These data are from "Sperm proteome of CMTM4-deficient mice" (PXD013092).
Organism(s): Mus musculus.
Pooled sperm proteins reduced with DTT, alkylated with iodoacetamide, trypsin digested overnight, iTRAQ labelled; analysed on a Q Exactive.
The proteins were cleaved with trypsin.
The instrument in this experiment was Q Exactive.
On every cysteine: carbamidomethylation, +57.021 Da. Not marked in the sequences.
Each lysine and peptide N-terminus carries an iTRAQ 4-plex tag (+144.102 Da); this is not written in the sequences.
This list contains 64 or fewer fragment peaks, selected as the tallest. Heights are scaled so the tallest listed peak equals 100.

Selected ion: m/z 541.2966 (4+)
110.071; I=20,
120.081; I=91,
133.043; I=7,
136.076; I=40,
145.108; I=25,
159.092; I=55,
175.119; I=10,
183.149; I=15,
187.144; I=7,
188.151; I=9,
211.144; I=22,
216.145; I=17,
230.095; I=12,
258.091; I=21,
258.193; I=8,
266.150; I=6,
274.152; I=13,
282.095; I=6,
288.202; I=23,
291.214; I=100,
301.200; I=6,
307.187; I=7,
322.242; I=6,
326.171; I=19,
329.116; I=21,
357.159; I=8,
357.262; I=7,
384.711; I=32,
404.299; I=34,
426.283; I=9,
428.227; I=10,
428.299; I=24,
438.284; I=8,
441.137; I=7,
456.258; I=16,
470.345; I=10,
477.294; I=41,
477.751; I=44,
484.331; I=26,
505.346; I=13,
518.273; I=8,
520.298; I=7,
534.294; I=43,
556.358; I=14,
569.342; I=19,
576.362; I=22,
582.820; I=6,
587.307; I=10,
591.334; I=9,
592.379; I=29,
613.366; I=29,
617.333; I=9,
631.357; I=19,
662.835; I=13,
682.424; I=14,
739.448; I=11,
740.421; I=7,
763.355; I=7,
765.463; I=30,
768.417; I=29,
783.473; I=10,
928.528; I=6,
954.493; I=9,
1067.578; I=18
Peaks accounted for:
| m/z | ion |
|---|---|
| 291.214 | y1 +K |
| 404.299 | y2 +I |
| 505.346 | y3 +T |
| 592.379 | y4 +S |
| 739.448 | y5 +F |
| 274.152 | b1 +E |
| 518.273 | b3 +PF |
| 631.357 | b4 +L |
| 768.417 | b5 +H |
| 384.711 | b5²⁺ |
| 954.493 | b6 +W |
| 477.751 | b6²⁺ |
| 1067.578 | b7 +L |
| 534.294 | b7²⁺ |
| 582.820 | b8²⁺ +P |
| 662.835 | b9²⁺ +C |
| 740.421 | a5 |
| 183.149 | internal-LP-CO |
| 211.144 | internal-LP |
| 230.095 | internal-PC-CO |
| 258.091 | internal-PC |
| 357.159 | internal-PCV |
| 110.071 | immonium H |
| 120.081 | immonium F |
| 133.043 | immonium C(cam) |
| 159.092 | immonium W |
| 145.108 | tag ion |
Candidate: EPFLHWLPCVFSTIK
Chance of being right: 0.99
Theoretical neutral mass: 2161.1638 Da | Matched intensity: 57% | Backbone bonds with an ion: 13 of 14 | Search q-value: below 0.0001 | Source protein: Cation channel sperm-associated auxiliary subunit beta (Catsperb, A2RTF1) | Organism: Mus musculus